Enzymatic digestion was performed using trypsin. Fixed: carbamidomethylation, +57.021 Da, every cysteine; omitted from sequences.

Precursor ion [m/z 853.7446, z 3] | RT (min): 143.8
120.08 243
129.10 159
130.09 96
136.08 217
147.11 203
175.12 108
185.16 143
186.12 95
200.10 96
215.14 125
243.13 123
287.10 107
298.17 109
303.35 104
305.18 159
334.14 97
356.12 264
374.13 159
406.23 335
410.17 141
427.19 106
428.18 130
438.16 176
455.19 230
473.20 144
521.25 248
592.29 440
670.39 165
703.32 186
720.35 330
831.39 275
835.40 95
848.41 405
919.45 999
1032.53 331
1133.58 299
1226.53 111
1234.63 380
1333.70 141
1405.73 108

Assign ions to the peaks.
m/z 147.11: y1 +K
m/z 305.18: y3 +GT
m/z 406.23: y4 +T
m/z 521.25: y5 +D
m/z 592.29: y6 +A
m/z 720.35: y7 +Q
m/z 848.41: y8 +Q
m/z 919.45: y9 +A
m/z 1032.53: y10 +L
m/z 1133.58: y11 +T
m/z 1234.63: y12 +T
m/z 1333.70: y13 +V
m/z 287.10: b3 +GDN
m/z 374.13: b4 +S
m/z 473.20: b5 +V
m/z 1226.53: b12
m/z 129.10: y1-H2O
m/z 130.09: y1-NH3
m/z 703.32: y7-NH3
m/z 831.39: y8-NH3
m/z 356.12: b4-H2O
m/z 455.19: b5-H2O
m/z 200.10: AQ internal
m/z 215.14: TL internal
m/z 334.14: GEF internal
m/z 120.08: Imm-F
m/z 136.08: Imm-Y

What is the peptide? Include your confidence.
GDNSVGEFYSVAVTTLAQQADTGTK, secure

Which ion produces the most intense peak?
The annotation at m/z 919.45 is y9, which stands for the last 9 residues (AQQADTGTK), charge 1+.